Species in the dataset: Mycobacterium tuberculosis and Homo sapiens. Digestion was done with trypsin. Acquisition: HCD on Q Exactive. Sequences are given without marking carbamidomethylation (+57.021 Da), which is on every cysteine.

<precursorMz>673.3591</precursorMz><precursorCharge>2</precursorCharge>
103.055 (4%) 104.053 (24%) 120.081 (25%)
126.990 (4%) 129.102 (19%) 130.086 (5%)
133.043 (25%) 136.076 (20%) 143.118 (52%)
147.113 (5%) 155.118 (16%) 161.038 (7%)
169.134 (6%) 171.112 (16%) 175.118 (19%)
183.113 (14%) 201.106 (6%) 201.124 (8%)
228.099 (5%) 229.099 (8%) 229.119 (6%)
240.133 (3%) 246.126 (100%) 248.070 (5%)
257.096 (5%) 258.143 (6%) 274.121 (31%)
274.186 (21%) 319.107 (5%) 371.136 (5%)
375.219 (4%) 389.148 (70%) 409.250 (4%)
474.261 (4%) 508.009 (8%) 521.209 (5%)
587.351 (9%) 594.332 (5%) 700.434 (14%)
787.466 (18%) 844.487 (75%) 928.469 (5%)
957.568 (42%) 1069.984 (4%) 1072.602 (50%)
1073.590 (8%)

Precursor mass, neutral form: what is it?
First m/z − 1.00728, then × 2: 1344.704 Da.

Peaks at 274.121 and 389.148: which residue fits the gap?
The peaks are 115.027 apart, matching aspartate (D) with residue mass 115.027.

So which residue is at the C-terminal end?
Arginine, symbol R.

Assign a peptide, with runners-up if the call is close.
{"CLDLGSIIAEVR": 0.99}

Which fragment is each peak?
175.118: y1
274.186: y2
474.261: y4
587.351: y5
700.434: y6
787.466: y7
844.487: y8
957.568: y9
1072.602: y10
274.121: b2
389.148: b3
371.136: b3-H2O
133.043: a1
246.126: a2
143.118: internal LG-CO
171.112: internal LG
183.113: internal SI-H2O
201.124: internal SI
229.119: internal LD
240.133: internal LGS-H2O
258.143: internal LGS

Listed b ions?
b2 and b3.

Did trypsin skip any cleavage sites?
None.